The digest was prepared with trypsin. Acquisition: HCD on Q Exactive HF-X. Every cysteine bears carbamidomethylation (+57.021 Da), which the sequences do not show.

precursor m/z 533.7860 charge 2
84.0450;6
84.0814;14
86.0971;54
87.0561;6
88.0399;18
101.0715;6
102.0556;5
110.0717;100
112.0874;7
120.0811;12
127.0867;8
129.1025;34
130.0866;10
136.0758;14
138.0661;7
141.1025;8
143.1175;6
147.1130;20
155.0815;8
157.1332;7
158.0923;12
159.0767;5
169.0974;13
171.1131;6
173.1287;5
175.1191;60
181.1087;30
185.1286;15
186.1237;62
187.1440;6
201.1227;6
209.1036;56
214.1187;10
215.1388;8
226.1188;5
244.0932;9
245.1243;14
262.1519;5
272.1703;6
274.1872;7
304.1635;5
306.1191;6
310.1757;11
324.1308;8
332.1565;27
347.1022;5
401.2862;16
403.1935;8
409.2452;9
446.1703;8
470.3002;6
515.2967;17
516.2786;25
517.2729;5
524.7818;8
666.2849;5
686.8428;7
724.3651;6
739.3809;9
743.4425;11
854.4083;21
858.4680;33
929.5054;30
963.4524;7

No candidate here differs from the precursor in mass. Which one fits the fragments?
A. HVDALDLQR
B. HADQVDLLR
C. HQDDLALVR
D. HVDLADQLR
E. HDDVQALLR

The peptide is HADQVDLLR (B). b and y ions matched: 2 for A, 8 for B, 3 for C, 2 for D and 4 for E.

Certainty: almost certain, 99%
Labelled peaks: 84.05 Imm-Q-NH3; 86.10 Imm-L/I; 88.04 Imm-D; 101.07 Imm-Q; 110.07 Imm-H; 112.09 Imm-R-NH3; 158.09 y1-NH3; 175.12 y1; 181.11 a2; 209.10 b2; 244.09 int(DQ); 306.12 b3-H2O; 324.13 b3; 401.29 y3; 524.78 p-H2O++; 666.28 b6; 743.44 y6; 858.47 y7; 929.51 y8